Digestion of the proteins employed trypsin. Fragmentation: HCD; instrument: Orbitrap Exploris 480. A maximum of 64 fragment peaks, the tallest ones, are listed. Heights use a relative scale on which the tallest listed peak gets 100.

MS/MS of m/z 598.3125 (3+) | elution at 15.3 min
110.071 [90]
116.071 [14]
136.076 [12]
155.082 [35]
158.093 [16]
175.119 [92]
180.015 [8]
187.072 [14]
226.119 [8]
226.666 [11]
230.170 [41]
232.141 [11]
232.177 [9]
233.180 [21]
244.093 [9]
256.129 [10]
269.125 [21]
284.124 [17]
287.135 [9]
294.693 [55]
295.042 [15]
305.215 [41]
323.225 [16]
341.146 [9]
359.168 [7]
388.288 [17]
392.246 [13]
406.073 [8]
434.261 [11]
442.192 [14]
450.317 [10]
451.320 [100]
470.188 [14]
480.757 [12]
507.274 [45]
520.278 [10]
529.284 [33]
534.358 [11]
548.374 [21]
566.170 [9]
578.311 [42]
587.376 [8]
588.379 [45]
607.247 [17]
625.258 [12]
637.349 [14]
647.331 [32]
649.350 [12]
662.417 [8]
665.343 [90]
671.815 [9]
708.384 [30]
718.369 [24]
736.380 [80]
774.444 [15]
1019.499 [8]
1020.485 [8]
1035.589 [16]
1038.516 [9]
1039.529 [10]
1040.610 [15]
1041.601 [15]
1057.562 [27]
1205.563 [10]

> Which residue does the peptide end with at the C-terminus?
K, lysine.

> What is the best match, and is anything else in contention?
[TMTpro]-SDASAPGEGEHK[TMTpro]
Estimated probability: 0.99
Alternatives: -

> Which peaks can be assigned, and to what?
[(110.07, "imm(H)"), (155.08, "PG internal"), (187.07, "DA internal"), (226.12, "APG internal"), (244.09, "GEG internal"), (256.13, "SAP internal"), (284.12, "PGE internal"), (294.69, "y2²⁺"), (305.22, "cleaved tag"), (341.15, "PGEG internal"), (392.25, "b1"), (451.32, "y1"), (470.19, "PGEGE internal"), (480.76, "y6²⁺"), (507.27, "b2"), (520.28, "y7-H2O²⁺"), (529.28, "y7²⁺"), (578.31, "b3"), (588.38, "y2"), (607.25, "PGEGEH internal"), (637.35, "a4"), (647.33, "b4-H2O"), (665.34, "b4"), (671.82, "b11²⁺"), (708.38, "a5"), (718.37, "b5-H2O"), (736.38, "b5"), (774.44, "y4"), (1019.50, "b8"), (1057.56, "y7"), (1205.56, "b10")]

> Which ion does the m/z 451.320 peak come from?
Peak m/z 451.320 -> y1: the last residue (K), charge 1+.

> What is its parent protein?
5'-3' exoribonuclease 2 (XRN2, Q9H0D6), residues 196 to 207.

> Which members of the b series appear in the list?
b1, b2, b3, b4, b5, b8, b10 and b11.